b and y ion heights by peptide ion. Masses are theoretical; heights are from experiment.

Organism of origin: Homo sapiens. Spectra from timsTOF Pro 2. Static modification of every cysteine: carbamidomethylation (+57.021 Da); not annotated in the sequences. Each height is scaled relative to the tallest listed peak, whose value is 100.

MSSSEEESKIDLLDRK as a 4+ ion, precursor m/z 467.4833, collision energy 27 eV
303.214 100 y2
531.325 74 y4
608.848 40 y10++
644.409 55 y5
673.370 51 y11++
737.891 52 y12++
759.436 6 y6
781.407 56 y13++
824.923 63 y14++
872.520 73 y7
1000.615 89 y8

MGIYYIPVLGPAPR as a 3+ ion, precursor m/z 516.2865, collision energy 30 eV
272.172 93 y2
440.262 82 y4
497.283 85 y5
610.367 72 y6
628.280 80 b5
709.436 100 y7
806.488 95 y8
838.417 54 b7

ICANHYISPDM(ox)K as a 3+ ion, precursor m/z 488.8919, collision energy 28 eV
274.122 76 b2
294.148 97 y2
409.175 42 y3
480.224 17 b8++
506.228 81 y4
528.750 68 b9++
586.264 100 b10++
593.260 53 y5
596.261 71 b5
596.277 35 y10++
676.292 79 y11++
706.344 53 y6
759.324 13 b6
869.407 72 y7
1006.466 29 y8
1056.493 42 b9
1120.509 53 y9

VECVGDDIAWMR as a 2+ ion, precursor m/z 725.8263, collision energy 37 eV
229.118 34 b2
306.159 63 y2
389.149 100 b3
492.239 46 y3
545.239 33 b5
563.276 29 y4
660.266 24 b6
676.360 37 y5
775.293 37 b7
791.387 29 y6
906.414 41 y7
963.435 41 y8
1062.504 19 y9
1222.534 28 y10

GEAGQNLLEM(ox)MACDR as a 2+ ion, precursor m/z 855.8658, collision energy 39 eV
258.108 63 b3
443.188 44 b5
450.177 88 y3
521.214 100 y4
557.231 55 b6
652.254 33 y5
670.315 61 b7
783.400 5 b8
799.290 49 y6
912.442 46 b9
928.332 40 y7
1041.416 47 y8
1059.478 36 b10
1154.500 47 y9
1268.543 50 y10
1524.660 53 y13

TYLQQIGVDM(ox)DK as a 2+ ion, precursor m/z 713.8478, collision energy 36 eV
265.118 100 b2
378.202 64 b3
409.175 95 y3
623.271 49 y5
634.320 37 b5
680.292 66 y6
793.376 61 y7
921.435 45 y8
1162.577 41 y10

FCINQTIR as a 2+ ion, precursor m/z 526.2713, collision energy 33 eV
308.106 100 b2
517.309 77 y4
631.352 83 y5
744.436 74 y6
904.467 43 y7

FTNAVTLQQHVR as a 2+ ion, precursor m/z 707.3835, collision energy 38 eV
249.123 72 b2
274.187 32 y2
363.166 60 b3
411.246 47 y3
434.203 48 b4
533.272 82 b5
539.305 35 y4
634.320 47 b6
667.363 43 y5
780.448 72 y6
875.462 30 b8
881.495 100 y7
980.564 55 y8
1051.601 31 y9
1165.644 24 y10